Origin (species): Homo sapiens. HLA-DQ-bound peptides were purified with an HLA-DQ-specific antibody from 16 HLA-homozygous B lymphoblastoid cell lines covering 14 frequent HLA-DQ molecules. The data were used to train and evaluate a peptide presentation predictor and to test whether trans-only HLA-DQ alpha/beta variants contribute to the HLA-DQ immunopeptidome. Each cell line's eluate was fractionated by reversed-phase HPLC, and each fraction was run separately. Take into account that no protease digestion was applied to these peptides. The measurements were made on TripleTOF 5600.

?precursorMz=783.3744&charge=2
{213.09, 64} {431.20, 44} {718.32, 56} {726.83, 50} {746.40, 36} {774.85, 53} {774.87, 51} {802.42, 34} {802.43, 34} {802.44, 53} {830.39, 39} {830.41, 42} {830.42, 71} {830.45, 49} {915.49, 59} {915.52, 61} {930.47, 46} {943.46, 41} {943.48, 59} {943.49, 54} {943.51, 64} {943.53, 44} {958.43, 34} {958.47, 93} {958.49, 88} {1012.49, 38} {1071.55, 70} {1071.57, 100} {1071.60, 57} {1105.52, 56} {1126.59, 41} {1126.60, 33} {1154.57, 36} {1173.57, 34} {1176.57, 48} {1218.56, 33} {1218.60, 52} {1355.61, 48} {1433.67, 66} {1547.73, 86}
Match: IPDFARSGVQM[+15.9949]NTN (confidence 90%)
Precursor error: +2.5 ppm
Bonds covered: 6 of 13
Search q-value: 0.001
Protein match: Apolipoprotein B-100 (APOB, P04114)
Protein positions: 891-904
Stretches of unproven order: D3-V9, N12-T13
Fragment annotation:
* 1355.61 = y12
* 726.83 = y13++
* 943.49 = b9
* 1071.57 = b10
* 1218.60 = b11
* 1433.67 = b13
* 958.47 = y9-CH4SO
* 1176.57 = y11-CH4SO
* 718.32 = y13-NH3++
* 774.85 = precursor-NH3++